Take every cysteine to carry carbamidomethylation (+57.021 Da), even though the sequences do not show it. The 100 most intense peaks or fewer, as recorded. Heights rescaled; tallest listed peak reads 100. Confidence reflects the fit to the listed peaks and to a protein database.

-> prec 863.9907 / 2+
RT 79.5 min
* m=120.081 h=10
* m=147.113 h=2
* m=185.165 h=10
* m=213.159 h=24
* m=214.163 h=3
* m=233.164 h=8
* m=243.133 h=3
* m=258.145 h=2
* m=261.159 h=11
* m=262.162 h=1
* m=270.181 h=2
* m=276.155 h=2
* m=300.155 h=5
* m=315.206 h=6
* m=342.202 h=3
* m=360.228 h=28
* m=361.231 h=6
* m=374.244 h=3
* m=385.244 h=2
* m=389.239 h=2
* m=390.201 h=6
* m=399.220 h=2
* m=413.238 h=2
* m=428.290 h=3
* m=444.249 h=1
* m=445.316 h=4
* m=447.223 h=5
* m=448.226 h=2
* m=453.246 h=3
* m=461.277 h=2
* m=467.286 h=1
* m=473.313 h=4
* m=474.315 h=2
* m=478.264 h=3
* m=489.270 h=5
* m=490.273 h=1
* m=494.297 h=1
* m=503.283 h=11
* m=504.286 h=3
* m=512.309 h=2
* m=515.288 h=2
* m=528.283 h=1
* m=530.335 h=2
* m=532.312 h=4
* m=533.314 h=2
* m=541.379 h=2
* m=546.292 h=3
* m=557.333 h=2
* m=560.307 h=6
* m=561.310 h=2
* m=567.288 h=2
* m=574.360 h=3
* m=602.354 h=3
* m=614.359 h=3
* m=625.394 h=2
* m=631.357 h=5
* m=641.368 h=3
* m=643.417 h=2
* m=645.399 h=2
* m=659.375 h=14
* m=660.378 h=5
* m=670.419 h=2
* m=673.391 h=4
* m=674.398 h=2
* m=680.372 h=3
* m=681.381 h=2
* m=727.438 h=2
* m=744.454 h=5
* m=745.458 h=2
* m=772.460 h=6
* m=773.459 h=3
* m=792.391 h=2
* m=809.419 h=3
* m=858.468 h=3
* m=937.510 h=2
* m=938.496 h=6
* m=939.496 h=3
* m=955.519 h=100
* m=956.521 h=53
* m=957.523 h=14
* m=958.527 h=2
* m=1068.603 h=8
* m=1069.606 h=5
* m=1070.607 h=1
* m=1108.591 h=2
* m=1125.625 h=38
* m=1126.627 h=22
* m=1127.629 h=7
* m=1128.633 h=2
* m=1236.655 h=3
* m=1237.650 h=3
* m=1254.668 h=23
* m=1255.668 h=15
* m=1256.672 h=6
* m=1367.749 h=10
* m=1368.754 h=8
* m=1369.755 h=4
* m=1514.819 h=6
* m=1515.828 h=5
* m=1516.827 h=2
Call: VLFLEGLPNLQNLEK [confident, 99%]
Formula: C80H131N19O23
Calculated monoisotopic mass: 1725.9665 Da
Precursor mass error: +0.2 ppm
Backbone bonds with an ion: 11 of 14
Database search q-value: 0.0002
From protein: Bacterioferritin BfrB (bfrB, P73287)
Location: 62-76
Order taken from the database: V1-L2, N9-Q11
What each peak is:
imm F: 120.081
y_1: 147.113
a_2: 185.165
b_2: 213.159
b_2 M+1: 214.163
int LF-CO: 233.164
int LE: 243.133
y_2-H2O: 258.145
int LF: 261.159
int LF M+1: 262.162
y_2: 276.155
int LEG: 300.155
b_3: 360.228
b_3 M+1: 361.231
int LFL: 374.244
y_3: 389.239
int FLE: 390.201
int LEGL: 413.238
a_4: 445.316
int FLEG: 447.223
int FLEG M+1: 448.226
int PNLQ: 453.246
b_4: 473.313
b_4 M+1: 474.315
y_8²⁺: 478.264
y_4: 503.283
y_4 M+1: 504.286
int PNLQN: 567.288
a_5: 574.360
b_5: 602.354
b_6-H2O: 641.368
b_6: 659.375
b_6 M+1: 660.378
int PNLQNL: 680.372
int PNLQNL M+1: 681.381
b_7: 772.460
b_7 M+1: 773.459
y_7: 858.468
y_8-H2O: 937.510
y_8-NH3: 938.496
y_8-NH3 M+1: 939.496
y_8: 955.519
y_8 M+1: 956.521
y_8 M+2: 957.523
y_8 M+3: 958.527
y_9: 1068.603
y_9 M+1: 1069.606
y_9 M+2: 1070.607
y_10-NH3: 1108.591
y_10: 1125.625
y_10 M+1: 1126.627
y_10 M+2: 1127.629
y_10 M+3: 1128.633
y_11-H2O: 1236.655
y_11-H2O M+1: 1237.650
y_11: 1254.668
y_11 M+1: 1255.668
y_11 M+2: 1256.672
y_12: 1367.749
y_12 M+1: 1368.754
y_12 M+2: 1369.755
y_13: 1514.819
y_13 M+1: 1515.828
y_13 M+2: 1516.827

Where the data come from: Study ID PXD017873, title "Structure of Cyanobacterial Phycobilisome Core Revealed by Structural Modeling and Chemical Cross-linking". In terms of species, the sample is from Synechocystis sp. PCC 6803 substr. GT-S. Sample details: treatment: BS3 chemical cross-linking. Protease for the digest: trypsin. The mass spectrometer was Q Exactive HF.